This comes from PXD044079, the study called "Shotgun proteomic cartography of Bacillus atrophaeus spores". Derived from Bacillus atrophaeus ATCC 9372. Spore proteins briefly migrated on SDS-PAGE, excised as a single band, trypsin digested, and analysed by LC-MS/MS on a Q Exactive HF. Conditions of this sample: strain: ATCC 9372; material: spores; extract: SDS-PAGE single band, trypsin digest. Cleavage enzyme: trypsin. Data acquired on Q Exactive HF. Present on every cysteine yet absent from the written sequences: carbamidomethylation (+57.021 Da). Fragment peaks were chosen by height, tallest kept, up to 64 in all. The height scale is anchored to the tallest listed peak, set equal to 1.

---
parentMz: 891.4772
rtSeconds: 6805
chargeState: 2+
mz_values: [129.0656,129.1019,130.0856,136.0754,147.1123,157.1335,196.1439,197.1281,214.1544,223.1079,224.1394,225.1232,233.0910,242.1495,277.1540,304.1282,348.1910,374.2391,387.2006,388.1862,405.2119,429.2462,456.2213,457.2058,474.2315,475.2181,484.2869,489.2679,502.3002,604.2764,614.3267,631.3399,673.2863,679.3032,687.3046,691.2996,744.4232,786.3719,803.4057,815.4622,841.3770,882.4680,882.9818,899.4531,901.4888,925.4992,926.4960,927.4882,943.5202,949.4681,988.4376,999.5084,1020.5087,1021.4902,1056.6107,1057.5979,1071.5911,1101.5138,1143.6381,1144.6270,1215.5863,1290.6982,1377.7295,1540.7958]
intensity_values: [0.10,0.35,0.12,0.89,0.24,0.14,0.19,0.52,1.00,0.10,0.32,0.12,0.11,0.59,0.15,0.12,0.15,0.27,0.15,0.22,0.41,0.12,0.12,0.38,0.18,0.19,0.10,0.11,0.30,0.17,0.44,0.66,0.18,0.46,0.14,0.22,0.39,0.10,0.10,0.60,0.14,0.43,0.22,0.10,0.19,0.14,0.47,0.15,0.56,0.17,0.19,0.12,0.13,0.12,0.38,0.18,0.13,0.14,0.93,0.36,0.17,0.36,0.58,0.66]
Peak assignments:
y(1) +K	147.1123
y(3) +NL	374.2391
y(4) +Q	502.3002
y(5) +E	631.3399
y(6) +I	744.4232
y(7) +A	815.4622
y(8) +Q	943.5202
y(9) +I	1056.6107
y(10) +S	1143.6381
y(11) +F	1290.6982
y(12) +S	1377.7295
y(13) +Y	1540.7958
b(2) +QL	242.1495
b(3) +Y	405.2119
y(1)-H2O	129.1019
y(1)-NH3	130.0856
y(4)-H2O	484.2869
y(8)-H2O	925.4992
y(8)-NH3	926.4960
b(2)-H2O	224.1394
b(2)-NH3	225.1232
b(3)-H2O	387.2006
b(3)-NH3	388.1862
b(4)-H2O	474.2315
b(4)-NH3	475.2181
b(8)-H2O	949.4681
b(9)-H2O	1020.5087
b(9)-NH3	1021.4902
a(2)	214.1544
precursor-H2O(2+)	882.4680
int. LY	277.1540
int. FSI	348.1910
imm(Y)	136.0754
Matches:
1. QLYSFSIQAIEQNLK (confidence 99%)
Chemical formula: C81H128N20O25; Share of listed intensity explained: 68%; Backbone bonds with an ion: 12 of 14; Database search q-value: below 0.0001